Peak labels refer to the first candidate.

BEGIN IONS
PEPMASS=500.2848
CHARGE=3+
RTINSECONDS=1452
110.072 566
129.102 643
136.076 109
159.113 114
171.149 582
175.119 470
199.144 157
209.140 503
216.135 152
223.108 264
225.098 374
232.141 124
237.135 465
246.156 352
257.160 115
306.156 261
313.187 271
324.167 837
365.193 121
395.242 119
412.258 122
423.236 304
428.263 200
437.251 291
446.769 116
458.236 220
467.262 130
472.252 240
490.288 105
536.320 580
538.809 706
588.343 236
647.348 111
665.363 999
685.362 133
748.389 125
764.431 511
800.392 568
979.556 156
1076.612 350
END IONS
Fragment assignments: y1 (175.119) | y3 (437.251) | y4 (536.320) | y5 (665.363) | y6 (764.431) | y7^2 (446.769) | y8 (979.556) | y8^2 (490.288) | y9 (1076.612) | y9^2 (538.809) | y10^2 (588.343) | y12^3 (467.262) | b3 (324.167) | b4 (423.236) | y2-NH3 (257.160) | y5-H2O (647.348) | b3-H2O (306.156) | a2 (159.113) | a4 (395.242) | internal-HV-CO (209.140) | internal-SK (216.135) | internal-SH (225.098) | internal-HV (237.135) | internal-PSK (313.187) | internal-VPSK (412.258) | H immonium (110.072) | Y immonium (136.076)
Likeliest peptide: VSHVPSKVEVYVR 99%
Error: +1.5 ppm
Explained intensity: 71%
Protein match: Dioxygenase hydroxylase component alpha subunit (FRAAL3402, Q0RKB2)
Location: 235-247
Species: Frankia alni
Precursor neutral mass: 1497.833 Da
Order taken from the database: S2-H3, Y11-V12

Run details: Sample origin: Frankia alni ACN14a. Sample details: strain: ACN14a. Protease for the digest: trypsin. The mass spectrometer was Q Exactive.